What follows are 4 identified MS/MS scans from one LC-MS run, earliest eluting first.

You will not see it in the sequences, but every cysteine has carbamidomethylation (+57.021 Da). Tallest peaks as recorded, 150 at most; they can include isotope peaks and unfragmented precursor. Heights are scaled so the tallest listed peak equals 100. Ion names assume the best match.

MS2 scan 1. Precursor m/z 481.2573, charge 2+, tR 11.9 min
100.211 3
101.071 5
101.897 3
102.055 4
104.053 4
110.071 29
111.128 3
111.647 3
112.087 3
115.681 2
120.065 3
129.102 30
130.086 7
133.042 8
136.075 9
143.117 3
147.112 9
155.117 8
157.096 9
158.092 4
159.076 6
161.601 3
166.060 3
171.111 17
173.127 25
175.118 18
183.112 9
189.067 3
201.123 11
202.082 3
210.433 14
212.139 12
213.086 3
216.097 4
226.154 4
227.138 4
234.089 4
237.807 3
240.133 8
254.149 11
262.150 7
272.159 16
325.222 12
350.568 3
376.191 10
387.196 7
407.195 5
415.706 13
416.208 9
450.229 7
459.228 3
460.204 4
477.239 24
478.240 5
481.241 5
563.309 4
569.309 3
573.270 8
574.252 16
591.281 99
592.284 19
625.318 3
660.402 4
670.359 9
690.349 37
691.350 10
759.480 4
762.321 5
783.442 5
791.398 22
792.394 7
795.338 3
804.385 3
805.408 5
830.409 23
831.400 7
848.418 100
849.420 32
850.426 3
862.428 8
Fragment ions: imm. R-17 112.087; a2 143.117; y1-17 158.092; int(GT) 159.076; b2 171.111; int(TV-28) 173.127; y1 175.118; int(TV-18) 183.112; int(TV) 201.123; int(NS) 202.082; int(NT) 216.097; b3-18 254.149; y2 262.150; b3 272.159; y3 376.191; y7-18^2+ 387.196; y8-18^2+ 415.706; y8-18^2+ isotope 416.208; y4-18 459.228; y4 477.239; y4 isotope 478.240; y5-18 573.270; y5-17 574.252; y5 591.281; y5 isotope 592.284; y6 690.349; y6 isotope 691.350; y7 791.398; y7 isotope 792.394; y8-18 830.409; y8 848.418; y8 isotope 849.420; y8 2nd isotope 850.426
Candidates, best first:
1) IGTVNTNSR (0.99)
Monoisotopic mass: 960.4989 Da; Precursor error: +1.2 ppm; Cleavages seen: 8 of 8; Residues whose order the peaks leave open: none

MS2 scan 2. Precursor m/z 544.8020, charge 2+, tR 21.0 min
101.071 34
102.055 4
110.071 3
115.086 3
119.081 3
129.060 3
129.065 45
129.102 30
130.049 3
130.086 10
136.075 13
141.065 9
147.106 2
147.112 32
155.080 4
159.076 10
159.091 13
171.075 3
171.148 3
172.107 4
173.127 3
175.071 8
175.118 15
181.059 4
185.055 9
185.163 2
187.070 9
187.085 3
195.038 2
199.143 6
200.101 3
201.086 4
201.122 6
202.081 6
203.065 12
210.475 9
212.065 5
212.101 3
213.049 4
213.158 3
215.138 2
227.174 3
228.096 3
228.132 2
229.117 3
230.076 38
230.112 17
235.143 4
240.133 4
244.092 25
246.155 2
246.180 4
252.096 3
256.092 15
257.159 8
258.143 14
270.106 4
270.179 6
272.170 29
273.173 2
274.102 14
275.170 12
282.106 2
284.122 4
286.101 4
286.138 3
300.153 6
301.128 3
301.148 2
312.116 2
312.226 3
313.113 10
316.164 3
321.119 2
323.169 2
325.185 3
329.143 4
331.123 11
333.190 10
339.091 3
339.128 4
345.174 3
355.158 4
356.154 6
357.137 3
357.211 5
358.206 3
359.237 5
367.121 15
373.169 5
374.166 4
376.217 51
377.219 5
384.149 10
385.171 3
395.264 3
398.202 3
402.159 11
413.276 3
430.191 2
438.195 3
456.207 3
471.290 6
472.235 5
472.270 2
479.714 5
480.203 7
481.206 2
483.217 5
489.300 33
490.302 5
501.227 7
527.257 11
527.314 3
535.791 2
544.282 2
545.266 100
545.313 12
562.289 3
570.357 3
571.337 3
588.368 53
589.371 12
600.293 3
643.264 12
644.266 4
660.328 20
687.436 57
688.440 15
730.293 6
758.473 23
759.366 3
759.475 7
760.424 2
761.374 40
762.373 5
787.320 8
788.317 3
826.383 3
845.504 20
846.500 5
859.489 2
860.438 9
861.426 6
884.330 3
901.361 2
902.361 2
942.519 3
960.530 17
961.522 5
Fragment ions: a2 101.071; b2 129.065; y1-18 129.102; y1-17 130.086; int(SA-18) 141.065; y1 147.112; int(SA) 159.076; int(VV-28) 171.148; int(DS-28) 175.071; int(DS-18) 185.055; int(VI-28) 185.163; int(AD) 187.070; int(VV) 199.143; int(DS) 203.065; int(TQ-18) 212.101; int(VI) 213.158; int(IT) 215.138; int(TQ) 230.112; b3 244.092; int(ADS-18) 256.092; y2-18 257.159; y2-17 258.143; int(AVV) 270.179; int(ADS) 274.102; y2 275.170; int(VVI) 312.226; b4-18 313.113; b4 331.123; int(SAVV) 357.211; y3-18 358.206; int(DSAV) 373.169; a5 374.166; y3 376.217; y3 isotope 377.219; b5-18 384.149; b5 402.159; int(VVIT) 413.276; y4-18 471.290; y4-17 472.270; b6-18 483.217; y4 489.300; y4 isotope 490.302; b6 501.227; precursor-18^2+ 535.791; y5-18 570.357; y5-17 571.337; y5 588.368; y5 isotope 589.371; b7 600.293; y6 687.436; y6 isotope 688.440; y7 758.473; y7 isotope 759.475; y8 845.504; y9-18 942.519; y9 960.530
Candidates, best first:
1) GADSAVVITQK (0.99)
Monoisotopic mass: 1087.5873 Da; Precursor error: +1.9 ppm; Cleavages seen: 9 of 10; Residues whose order the peaks leave open: G1-A2

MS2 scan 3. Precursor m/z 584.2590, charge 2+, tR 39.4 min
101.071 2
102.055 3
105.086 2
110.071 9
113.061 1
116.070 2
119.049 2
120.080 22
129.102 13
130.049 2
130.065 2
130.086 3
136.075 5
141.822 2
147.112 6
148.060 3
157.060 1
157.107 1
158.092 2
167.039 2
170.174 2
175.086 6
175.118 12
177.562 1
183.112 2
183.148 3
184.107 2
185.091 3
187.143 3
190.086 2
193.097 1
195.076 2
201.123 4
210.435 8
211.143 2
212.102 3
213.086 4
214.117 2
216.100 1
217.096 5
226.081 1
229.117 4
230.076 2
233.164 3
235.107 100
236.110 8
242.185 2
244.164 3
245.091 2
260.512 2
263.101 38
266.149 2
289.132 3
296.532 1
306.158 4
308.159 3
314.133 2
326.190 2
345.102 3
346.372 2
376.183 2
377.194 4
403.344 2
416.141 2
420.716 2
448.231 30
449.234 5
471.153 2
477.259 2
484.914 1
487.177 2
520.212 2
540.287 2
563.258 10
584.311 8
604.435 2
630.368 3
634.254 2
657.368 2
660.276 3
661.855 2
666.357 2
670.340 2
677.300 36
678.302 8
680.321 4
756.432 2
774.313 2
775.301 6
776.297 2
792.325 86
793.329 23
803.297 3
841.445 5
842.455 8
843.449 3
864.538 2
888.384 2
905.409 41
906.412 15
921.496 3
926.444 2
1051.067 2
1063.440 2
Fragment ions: imm. F 120.080; y1-18 157.107; y1-17 158.092; y1 175.118; int(ID-28) 201.123; int(ID) 229.117; int(DN) 230.076; a2 235.107; a2 isotope 236.110; b2-18 245.091; b2 263.101; y2-17 289.132; y2 306.158; int(DND) 345.102; b3 376.183; y3 377.194; int(DNDA) 416.141; y4 448.231; y4 isotope 449.234; y5 563.258; y6-17 660.276; y6 677.300; y6 isotope 678.302; y7-18 774.313; y7-17 775.301; y7-17 isotope 776.297; y7 792.325; y7 isotope 793.329; y8-17 888.384; y8 905.409; y8 isotope 906.412
Candidates, best first:
1) DFIDNDAAMR (0.99)
Monoisotopic mass: 1166.5026 Da; Precursor error: +0.7 ppm; Cleavages seen: 8 of 9; Residues whose order the peaks leave open: D1-F2

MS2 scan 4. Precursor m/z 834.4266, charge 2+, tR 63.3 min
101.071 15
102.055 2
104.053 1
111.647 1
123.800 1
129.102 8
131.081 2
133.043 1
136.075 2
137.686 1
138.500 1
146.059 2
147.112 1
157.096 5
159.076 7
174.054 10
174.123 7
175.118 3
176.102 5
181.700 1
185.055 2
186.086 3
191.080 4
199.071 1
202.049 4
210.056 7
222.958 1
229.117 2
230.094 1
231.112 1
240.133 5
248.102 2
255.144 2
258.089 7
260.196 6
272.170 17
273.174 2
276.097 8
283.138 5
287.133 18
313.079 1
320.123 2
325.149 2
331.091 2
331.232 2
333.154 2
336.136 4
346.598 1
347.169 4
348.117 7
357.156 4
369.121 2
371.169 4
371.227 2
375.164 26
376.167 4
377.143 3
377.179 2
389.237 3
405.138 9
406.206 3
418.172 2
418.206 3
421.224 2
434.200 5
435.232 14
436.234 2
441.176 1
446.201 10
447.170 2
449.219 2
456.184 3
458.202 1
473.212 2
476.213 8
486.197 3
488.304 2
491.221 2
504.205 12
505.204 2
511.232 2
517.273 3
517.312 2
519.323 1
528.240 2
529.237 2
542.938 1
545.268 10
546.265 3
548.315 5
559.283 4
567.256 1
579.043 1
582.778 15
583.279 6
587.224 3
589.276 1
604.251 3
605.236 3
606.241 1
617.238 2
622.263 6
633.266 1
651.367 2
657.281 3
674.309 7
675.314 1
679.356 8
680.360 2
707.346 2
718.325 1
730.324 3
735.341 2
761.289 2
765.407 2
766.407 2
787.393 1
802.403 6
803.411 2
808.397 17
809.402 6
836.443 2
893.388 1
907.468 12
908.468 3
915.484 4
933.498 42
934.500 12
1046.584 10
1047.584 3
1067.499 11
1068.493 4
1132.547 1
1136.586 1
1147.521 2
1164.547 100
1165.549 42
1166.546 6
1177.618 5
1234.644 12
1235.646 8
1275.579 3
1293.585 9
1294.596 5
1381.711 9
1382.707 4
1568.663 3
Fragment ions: imm. Q 101.071; imm. E 102.055; imm. M 104.053; a2 131.081; imm. Y 136.075; b2 159.076; y2 260.196; int(PAN) 283.138; b3 287.133; int(GQF) 333.154; int(FGM) 336.136; y3-18 371.227; int(NYV) 377.179; y3 389.237; a4 406.206; b4 434.200; int(PANY) 446.201; int(FGMI) 449.219; b5-18 473.212; y4 488.304; b5 491.221; int(PANYV) 545.268; b6-18 604.251; b6-17 605.236; b6-17 isotope 606.241; b6 622.263; y5 651.367; int(PANYVE) 674.309; int(PANYVE) isotope 675.314; a7 707.346; b7-17 718.325; b7 735.341; y6 765.407; y7 836.443; y8-18 915.484; y8 933.498; y8 isotope 934.500; y9 1046.584; y9 isotope 1047.584; y10 1177.618; y11 1234.644; y11 isotope 1235.646; y12 1381.711; y12 isotope 1382.707
Candidates, best first:
1) TGQFGMIPANYVEKI (0.99)
Monoisotopic mass: 1666.8389 Da; Precursor error: -0.1 ppm; Cleavages seen: 12 of 14; Residues whose order the peaks leave open: T1-G2, K14-I15

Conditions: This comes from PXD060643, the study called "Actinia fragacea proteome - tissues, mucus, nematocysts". The sample was prepared from Actinia fragacea. Recorded for this sample: extract: SDT buffer protein extract, trypsin digest. Enzyme: trypsin. The peptides were measured on Q Exactive HF.